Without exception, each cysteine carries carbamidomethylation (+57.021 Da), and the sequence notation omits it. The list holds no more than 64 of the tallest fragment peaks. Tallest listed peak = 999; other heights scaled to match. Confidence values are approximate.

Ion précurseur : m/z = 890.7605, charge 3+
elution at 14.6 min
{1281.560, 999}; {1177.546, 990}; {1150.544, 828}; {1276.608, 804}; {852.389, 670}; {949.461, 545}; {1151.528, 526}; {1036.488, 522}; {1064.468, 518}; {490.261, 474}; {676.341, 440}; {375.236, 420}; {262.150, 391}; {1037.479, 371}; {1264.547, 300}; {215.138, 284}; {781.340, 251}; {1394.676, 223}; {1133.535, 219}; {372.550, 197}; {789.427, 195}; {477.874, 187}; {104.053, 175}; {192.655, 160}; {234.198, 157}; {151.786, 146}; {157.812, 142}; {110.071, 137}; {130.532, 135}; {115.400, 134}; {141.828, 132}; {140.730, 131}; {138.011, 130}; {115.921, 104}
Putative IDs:
- ELQSGEHAPDLVIMNSCLWDISR 99%
PTMs: only the fixed ones
Molecular formula: C114H180N32O38S2
Intensity explained: 76%
Bond coverage: 14 of 22
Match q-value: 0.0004
Stretches of unproven order: E1-H7, P9-D10, S22-R23
Fragment matches:
104.053	M immonium
110.071	H immonium
215.138	a2
262.150	y2
375.236	y3
490.261	y4
676.341	y5
781.340	b7
789.427	y6
852.389	b8
949.461	y7
1036.488	y8
1064.468	b10
1150.544	y9
1177.546	b11
1264.547	y10-NH3
1276.608	b12
1281.560	y10
1394.676	y11

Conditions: Digest: trypsin. Instrument: Orbitrap Fusion Lumos.